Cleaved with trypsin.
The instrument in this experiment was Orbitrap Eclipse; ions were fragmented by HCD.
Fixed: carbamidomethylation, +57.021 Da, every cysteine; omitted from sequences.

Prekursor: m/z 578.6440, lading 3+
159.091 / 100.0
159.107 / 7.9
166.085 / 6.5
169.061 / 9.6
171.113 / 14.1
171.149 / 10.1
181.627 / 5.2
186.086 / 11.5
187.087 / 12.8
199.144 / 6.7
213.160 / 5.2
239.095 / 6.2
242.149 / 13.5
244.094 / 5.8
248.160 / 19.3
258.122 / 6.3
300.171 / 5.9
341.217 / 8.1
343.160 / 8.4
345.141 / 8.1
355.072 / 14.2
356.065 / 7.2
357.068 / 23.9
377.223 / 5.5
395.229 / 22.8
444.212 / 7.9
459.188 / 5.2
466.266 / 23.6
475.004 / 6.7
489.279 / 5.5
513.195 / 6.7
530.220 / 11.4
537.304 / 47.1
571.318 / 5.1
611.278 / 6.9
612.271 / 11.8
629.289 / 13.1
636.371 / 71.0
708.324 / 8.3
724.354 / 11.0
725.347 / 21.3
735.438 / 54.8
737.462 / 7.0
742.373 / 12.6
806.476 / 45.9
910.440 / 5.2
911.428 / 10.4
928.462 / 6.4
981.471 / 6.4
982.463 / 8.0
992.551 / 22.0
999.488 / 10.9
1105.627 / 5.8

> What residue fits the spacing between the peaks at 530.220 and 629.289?
The interval measures 99.069 and matches valine (V), residue mass 99.068.

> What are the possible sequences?
ANTNEVLWAVVAAFTK (confident)

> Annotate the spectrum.
imm. W (159.091), b2-NH3 (169.061), internal-AV (171.113), internal-VV-CO (171.149), b2 (186.086), internal-VV (199.144), internal-VL (213.160), internal-VAA (242.149), internal-NE (244.094), y2 (248.160), internal-WA (258.122), internal-LW (300.171), internal-AVVA (341.217), internal-NEV (343.160), internal-TNE (345.141), y3 (395.229), internal-TNEV (444.212), y4 (466.266), b5-NH3 (513.195), b5 (530.220), y5 (537.304), b6-H2O (611.278), b6 (629.289), y6 (636.371), b7-NH3 (725.347), y7 (735.438), b7 (742.373), y8 (806.476), b8-H2O (910.440), b8-NH3 (911.428), b9-H2O (981.471), b9-NH3 (982.463), y9 (992.551), b9 (999.488)

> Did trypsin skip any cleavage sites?
No missed cleavages.